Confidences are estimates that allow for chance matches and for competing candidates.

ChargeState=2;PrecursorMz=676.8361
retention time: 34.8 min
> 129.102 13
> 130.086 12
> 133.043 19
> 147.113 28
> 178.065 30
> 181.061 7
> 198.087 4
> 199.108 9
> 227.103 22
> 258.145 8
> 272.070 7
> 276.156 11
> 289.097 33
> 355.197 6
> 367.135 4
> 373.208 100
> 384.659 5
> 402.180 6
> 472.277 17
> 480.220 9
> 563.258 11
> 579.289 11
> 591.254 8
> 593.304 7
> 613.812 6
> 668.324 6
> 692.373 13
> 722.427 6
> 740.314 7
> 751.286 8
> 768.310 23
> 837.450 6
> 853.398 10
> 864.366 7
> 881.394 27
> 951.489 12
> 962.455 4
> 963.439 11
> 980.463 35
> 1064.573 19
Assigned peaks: 129.10 -> y1-H2O, 130.09 -> y1-NH3, 133.04 -> a1, 147.11 -> y1, 199.11 -> int. PE-CO, 227.10 -> int. PE, 258.15 -> y2-H2O, 272.07 -> b2-NH3, 276.16 -> y2, 289.10 -> b2, 355.20 -> y3-H2O, 367.14 -> int. NDH, 373.21 -> y3, 384.66 -> b6++, 402.18 -> b3, 472.28 -> y4, 480.22 -> int. LNDH, 668.32 -> precursor-NH3++, 722.43 -> y6, 740.31 -> a6, 751.29 -> b6-NH3, 768.31 -> b6, 837.45 -> y7, 853.40 -> a7, 864.37 -> b7-NH3, 881.39 -> b7, 951.49 -> y8, 962.46 -> b8-H2O, 963.44 -> b8-NH3, 980.46 -> b8, 1064.57 -> y9
Candidate sequences:
- C[Carbamidomethyl]QLNDHIVPEK, probability 99%
Mods: carbamidomethylation on C1
Chemical formula: C57H93N17O19S
Calculated mass: 1351.6554 Da
Mass error: +1.6 ppm
Cleavages seen: 9 of 10
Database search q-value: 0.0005
Species: Dicentrarchus labrax
Neutral mass: 1351.658 Da
Cleavage: one end was not made by the enzyme
Residues the ladder does not order: C1-Q2

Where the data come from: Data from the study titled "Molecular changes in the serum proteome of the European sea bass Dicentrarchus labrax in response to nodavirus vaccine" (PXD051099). This sample is of Dicentrarchus labrax origin. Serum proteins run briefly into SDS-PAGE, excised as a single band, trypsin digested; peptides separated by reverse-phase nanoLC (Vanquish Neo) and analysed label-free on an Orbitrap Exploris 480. Recorded for this sample: material: blood serum. Digestion: trypsin. MS used: Orbitrap Exploris 480.